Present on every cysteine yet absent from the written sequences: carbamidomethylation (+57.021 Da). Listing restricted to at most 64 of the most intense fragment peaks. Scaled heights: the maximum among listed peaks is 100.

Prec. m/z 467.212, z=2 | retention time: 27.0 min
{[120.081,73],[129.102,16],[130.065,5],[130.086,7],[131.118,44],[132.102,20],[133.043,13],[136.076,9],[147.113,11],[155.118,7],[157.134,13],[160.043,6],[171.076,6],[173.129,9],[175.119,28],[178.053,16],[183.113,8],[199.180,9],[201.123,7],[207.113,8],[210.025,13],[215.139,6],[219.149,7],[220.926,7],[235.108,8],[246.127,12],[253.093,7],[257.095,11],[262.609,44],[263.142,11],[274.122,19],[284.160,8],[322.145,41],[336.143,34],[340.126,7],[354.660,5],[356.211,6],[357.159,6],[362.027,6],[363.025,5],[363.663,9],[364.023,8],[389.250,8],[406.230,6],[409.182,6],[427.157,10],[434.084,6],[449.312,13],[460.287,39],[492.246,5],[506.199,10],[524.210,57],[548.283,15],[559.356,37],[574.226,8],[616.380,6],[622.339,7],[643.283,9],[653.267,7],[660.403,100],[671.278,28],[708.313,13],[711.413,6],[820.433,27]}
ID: PSSHDFMI, probable, 90%
Modified residues: none
Molecular formula: C41H60N10O13S
Monoisotopic mass: 932.4062 Da
Explained intensity: 31%
Bonds covered: 4 of 7
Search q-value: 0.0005
Measured neutral mass: 932.409 Da
Residues the ladder does not order: P1-H4
Ions assigned:
- imm(F), 120.081
- y1, 132.102
- b5 2+, 262.609
- y2, 263.142
- b6 2+, 336.143
- int. SHD, 340.126
- b4, 409.182
- int. SSHD, 427.157
- b5-H2O, 506.199
- b5, 524.210
- a6, 643.283
- b6-H2O, 653.267
- b6, 671.278

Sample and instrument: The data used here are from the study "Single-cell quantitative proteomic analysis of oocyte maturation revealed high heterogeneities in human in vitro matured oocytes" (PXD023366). The material is from Homo sapiens. Sample details: material: oocyte (single cell); time: metaphase II; treatment: in vitro maturation. Enzyme: trypsin. Instrument: Q Exactive HF; fragmentation: HCD.